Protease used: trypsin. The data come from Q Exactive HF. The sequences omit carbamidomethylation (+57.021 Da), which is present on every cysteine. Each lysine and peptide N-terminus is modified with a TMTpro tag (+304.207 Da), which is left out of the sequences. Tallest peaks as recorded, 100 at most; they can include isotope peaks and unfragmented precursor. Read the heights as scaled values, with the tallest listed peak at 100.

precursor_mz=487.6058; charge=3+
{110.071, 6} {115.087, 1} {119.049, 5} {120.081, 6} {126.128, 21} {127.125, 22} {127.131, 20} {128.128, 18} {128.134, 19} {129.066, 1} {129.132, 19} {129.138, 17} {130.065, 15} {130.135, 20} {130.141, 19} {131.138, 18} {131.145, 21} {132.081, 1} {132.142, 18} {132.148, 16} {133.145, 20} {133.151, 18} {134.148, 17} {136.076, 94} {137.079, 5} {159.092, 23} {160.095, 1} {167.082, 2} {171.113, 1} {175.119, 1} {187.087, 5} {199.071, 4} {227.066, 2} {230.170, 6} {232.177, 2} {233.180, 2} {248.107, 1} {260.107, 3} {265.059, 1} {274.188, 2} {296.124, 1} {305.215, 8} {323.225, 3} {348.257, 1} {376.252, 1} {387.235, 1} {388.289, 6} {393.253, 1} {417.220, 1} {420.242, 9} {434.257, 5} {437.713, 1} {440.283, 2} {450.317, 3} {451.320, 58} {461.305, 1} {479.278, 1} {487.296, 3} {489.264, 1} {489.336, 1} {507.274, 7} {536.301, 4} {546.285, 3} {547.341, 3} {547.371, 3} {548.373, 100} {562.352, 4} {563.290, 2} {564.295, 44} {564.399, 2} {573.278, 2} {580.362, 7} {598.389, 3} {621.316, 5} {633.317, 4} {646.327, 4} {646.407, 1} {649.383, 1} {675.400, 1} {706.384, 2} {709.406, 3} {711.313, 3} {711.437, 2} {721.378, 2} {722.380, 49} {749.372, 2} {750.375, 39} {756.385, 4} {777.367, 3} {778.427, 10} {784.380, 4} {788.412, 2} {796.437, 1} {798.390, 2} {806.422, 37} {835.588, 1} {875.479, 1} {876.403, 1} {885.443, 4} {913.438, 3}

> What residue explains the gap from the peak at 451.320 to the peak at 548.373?
Here the gap is 97.053, a match for proline (P) with its residue mass of 97.053.

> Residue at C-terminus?
The residue is lysine (K).

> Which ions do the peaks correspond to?
  126.128 tag reporter
  127.125 tag reporter
  127.131 tag reporter
  128.128 tag reporter
  128.134 tag reporter
  129.132 tag reporter
  129.138 tag reporter
  130.135 tag reporter
  130.141 tag reporter
  131.138 tag reporter
  131.145 tag reporter
  132.142 tag reporter
  132.148 tag reporter
  133.145 tag reporter
  133.151 tag reporter
  134.148 tag reporter
  136.076 imm Y
  137.079 imm Y isotope
  159.092 imm W
  160.095 imm W isotope
  305.215 whole tag
  420.242 b1
  451.320 y1
  479.278 a2
  489.264 b2-H2O
  507.274 b2
  536.301 a3
  546.285 b3-H2O
  548.373 y2
  564.295 b3
  711.437 y3
  722.380 a4
  750.375 b4
  885.443 a5
  913.438 b5

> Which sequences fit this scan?
DSGWYPK
P(correct): 99%